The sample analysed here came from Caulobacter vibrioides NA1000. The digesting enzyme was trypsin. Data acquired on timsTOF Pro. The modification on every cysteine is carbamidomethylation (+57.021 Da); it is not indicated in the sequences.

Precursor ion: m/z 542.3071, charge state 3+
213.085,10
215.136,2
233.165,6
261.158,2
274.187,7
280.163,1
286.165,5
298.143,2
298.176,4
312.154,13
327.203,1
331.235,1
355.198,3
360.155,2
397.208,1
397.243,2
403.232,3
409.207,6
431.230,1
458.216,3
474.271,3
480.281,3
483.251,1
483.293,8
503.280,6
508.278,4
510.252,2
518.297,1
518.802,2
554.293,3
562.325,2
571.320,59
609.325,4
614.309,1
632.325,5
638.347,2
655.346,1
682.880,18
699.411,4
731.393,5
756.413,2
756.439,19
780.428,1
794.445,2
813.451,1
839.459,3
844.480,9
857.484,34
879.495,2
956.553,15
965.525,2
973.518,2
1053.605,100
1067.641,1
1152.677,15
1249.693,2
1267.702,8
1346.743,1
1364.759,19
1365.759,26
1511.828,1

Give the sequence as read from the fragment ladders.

The precursor at m/z 542.3071, charge 3+, has a neutral mass of 1623.899 Da.

y ions read from the C-terminal end; the starting point is water plus a proton (19.018):
y2 274.187: +255.169 = possibly R + V (order not shown)
y3 403.232: +129.045 = E
y4 474.271: +71.039 = A
y5 571.320: +97.049 = P
y6 699.411: +128.091 = K
y7 756.439: +57.028 = G
y8 857.484: +101.045 = T
y9 956.553: +99.069 = V
y10 1053.605: +97.052 = P
y11 1152.677: +99.072 = V
y12 1267.702: +115.025 = D
y13 1364.759: +97.057 = P
y14 1511.828: +147.069 = F
The gap from the last y ion to the whole peptide (MH+) is 113.08, which corresponds to L/I

From these steps alone: LFPDVPVTGKPAE(255.169 Da). Leu and Ile weigh the same, so both are written L.

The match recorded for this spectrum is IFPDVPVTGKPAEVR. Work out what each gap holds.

255.169 = VR (calculated 255.170)
Calculated mass 1623.898 Da; observed 1623.899 Da.

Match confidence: 0.99
Interpreted peaks: 274.187 (y2), 403.232 (y3), 474.271 (y4), 571.320 (y5), 286.165 (y5^2), 699.411 (y6), 756.439 (y7), 857.484 (y8), 956.553 (y9), 1053.605 (y10), 1152.677 (y11), 1267.702 (y12), 1364.759 (y13), 682.880 (y13^2), 1511.828 (y14), 756.413 (y14^2), 261.158 (b2), 518.297 (y10-18^2), 1249.693 (y12-18), 1346.743 (y13-18), 554.293 (b5-18), 518.802 (b10-18^2), 233.165 (a2), 213.085 (int. PD), 298.143 (int. PAE), 298.176 (int. PVT), 312.154 (int. PDV), 355.198 (int. PVTG), 360.155 (int. FPD), 397.208 (int. PAEV), 397.243 (int. VPVT), 409.207 (int. PDVP), 483.293 (int. PVTGK), 508.278 (int. PDVPV), 609.325 (int. PDVPVT), 1365.759 (y13 13C)